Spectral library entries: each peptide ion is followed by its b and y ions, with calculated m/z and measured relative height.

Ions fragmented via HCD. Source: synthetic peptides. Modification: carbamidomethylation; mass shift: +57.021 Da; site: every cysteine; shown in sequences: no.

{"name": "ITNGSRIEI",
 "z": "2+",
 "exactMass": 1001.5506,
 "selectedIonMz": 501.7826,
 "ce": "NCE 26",
 "ions": [[132.102, 12.1, "y1"], [215.139, 40.7, "b2"], [394.717, 4.1, "y7^2"], [436.235, 12.2, "b8^2"], [445.241, 11.8, "y8^2"], [617.362, 4.4, "y5"], [629.337, 4.9, "b6"], [674.383, 26.7, "y6"], [742.421, 3.3, "b7"], [788.426, 100.0, "y7"], [871.463, 9.6, "b8"], [889.474, 57.2, "y8"]]}

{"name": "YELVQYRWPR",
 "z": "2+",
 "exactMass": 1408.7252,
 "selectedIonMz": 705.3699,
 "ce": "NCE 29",
 "ions": [[175.119, 16.1, "y1"], [272.172, 16.3, "y2"], [293.113, 51.1, "b2"], [389.211, 1.7, "y5^2"], [406.197, 37.2, "b3"], [453.241, 1.8, "y6^2"], [458.251, 20.5, "y3"], [502.775, 5.4, "y7^2"], [505.266, 6.8, "b4"], [559.317, 100.0, "y8^2"], [614.352, 2.1, "y4"], [623.838, 5.2, "y9^2"], [633.324, 2.2, "b5"], [777.415, 4.7, "y5"], [905.474, 7.3, "y6"], [952.489, 13.8, "b7"], [1004.542, 4.0, "y7"], [1138.568, 10.7, "b8"], [1235.621, 5.4, "b9"]]}

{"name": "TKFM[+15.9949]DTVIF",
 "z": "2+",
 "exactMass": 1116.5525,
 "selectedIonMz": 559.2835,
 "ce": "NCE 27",
 "ions": [[166.086, 100.0, "y1"], [279.170, 31.2, "y2"], [370.668, 7.1, "b6^2"], [639.281, 4.3, "b5"], [740.328, 5.4, "b6"], [839.397, 78.4, "b7"], [952.481, 35.0, "b8"]]}

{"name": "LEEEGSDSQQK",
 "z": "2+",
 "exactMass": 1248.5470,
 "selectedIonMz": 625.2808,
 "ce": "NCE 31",
 "ions": [[147.113, 10.5, "y1"], [243.134, 100.0, "b2"], [275.171, 7.8, "y2"], [372.177, 8.9, "b3"], [490.262, 15.6, "y4"], [605.289, 22.0, "y5"], [692.321, 15.1, "y6"], [749.342, 78.9, "y7"], [878.385, 50.8, "y8"], [1007.428, 99.9, "y9"]]}

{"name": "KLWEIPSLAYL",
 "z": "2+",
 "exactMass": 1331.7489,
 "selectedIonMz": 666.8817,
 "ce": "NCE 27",
 "ions": [[132.102, 8.3, "y1"], [242.186, 5.5, "b2"], [295.165, 41.5, "y2"], [366.202, 4.8, "y3"], [484.284, 4.1, "b8^2"], [519.803, 11.1, "b9^2"], [557.308, 6.4, "b4"], [663.371, 24.3, "y6"], [670.392, 27.1, "b5"], [854.477, 9.3, "b7"], [967.561, 21.3, "b8"], [1038.598, 100.0, "b9"], [1201.662, 9.3, "b10"]]}

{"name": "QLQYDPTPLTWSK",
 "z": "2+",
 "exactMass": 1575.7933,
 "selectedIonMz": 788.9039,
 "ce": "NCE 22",
 "ions": [[147.113, 5.3, "y1"], [234.145, 14.3, "y2"], [242.150, 25.0, "b2"], [370.208, 21.5, "b3"], [420.224, 12.1, "y3"], [465.258, 6.5, "y8^2"], [521.272, 10.1, "y4"], [533.272, 8.1, "b4"], [648.299, 21.3, "b5"], [668.333, 20.3, "y11^2"], [724.875, 3.8, "y12^2"], [731.409, 29.6, "y6"], [846.399, 6.4, "b7"], [929.509, 100.0, "y8"], [1044.536, 44.9, "y9"], [1056.536, 2.4, "b9"], [1157.584, 2.8, "b10"], [1207.599, 40.4, "y10"], [1335.658, 25.5, "y11"]]}

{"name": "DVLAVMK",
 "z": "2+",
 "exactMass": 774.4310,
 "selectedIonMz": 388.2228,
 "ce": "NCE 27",
 "ions": [[147.113, 16.8, "y1"], [215.103, 26.8, "b2"], [278.153, 31.3, "y2"], [281.175, 1.1, "y5^2"], [328.187, 3.4, "b3"], [377.222, 14.2, "y3"], [399.224, 1.3, "b4"], [448.259, 32.7, "y4"], [561.343, 100.0, "y5"], [660.411, 5.7, "y6"]]}